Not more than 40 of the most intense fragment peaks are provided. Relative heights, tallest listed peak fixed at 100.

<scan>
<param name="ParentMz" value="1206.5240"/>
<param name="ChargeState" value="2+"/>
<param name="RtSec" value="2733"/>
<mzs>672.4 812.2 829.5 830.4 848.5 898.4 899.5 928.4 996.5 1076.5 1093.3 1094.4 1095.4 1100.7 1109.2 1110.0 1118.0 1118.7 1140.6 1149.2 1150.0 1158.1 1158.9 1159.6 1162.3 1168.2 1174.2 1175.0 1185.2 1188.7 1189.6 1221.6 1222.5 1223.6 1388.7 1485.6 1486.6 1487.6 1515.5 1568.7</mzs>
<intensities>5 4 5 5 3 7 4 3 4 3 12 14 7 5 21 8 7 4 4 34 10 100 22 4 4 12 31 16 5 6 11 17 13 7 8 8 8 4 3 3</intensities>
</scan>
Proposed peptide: TSNSVEKT[+79.9663]PS[+79.9663]PPEPEPAGTAQK
Confidence: possible, 45%
Other candidates: TS[+79.9663]NSVEKTPS[+79.9663]PPEPEPAGTAQK, unlikely, 20%; T[+79.9663]SNSVEKTPS[+79.9663]PPEPEPAGTAQK, unlikely, 15%; TSNS[+79.9663]VEKTPS[+79.9663]PPEPEPAGTAQK, unlikely, 10%
These differ only in where the modification sits.
Protein's organism: Mus musculus; Observed mass: 2411.033 Da
Ions assigned (best match):
b10-NH3	1174.2
y12	1221.6
y12 M+1	1222.5
b10-H3PO4	1093.3
y14	1485.6
y13	1388.7
y9	898.4
b8-H3PO4	829.5
y7	672.4
a9	996.5
y15-H3PO4	1568.7

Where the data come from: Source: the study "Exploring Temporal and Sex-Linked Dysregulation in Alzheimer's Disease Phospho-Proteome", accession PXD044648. Sample: Mus musculus. Conditions of this sample: material: hippocampus; time: 9 months of age; extract: TiO2-enriched phosphopeptides. Digestion protease: trypsin. The instrument in this experiment was LTQ Orbitrap Elite; ions were fragmented by CID. Expect fragment mass errors of up to 0.5 m/z.